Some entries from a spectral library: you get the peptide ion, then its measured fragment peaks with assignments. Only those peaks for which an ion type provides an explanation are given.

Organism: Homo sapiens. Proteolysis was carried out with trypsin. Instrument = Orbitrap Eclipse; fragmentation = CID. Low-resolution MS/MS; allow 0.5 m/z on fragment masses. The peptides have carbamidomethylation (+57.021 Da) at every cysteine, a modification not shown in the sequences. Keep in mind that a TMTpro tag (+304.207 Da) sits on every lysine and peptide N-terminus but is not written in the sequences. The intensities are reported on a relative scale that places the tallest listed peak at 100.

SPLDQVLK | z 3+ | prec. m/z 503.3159
423.28, int 29 b5^2+ | 451.38, int 43 y1 | 452.29, int 4 y1 13C | 464.13, int 6 b6-H2O^2+ |
472.93, int 100 b6^2+ | 529.37, int 20 b7^2+ | 546.50, int 2 y2-H2O | 564.56, int 60 y2 |
565.52, int 3 y2 13C | 602.48, int 3 b3 | 845.70, int 9 b5 | 944.74, int 3 b6
Estimated confidence: 99%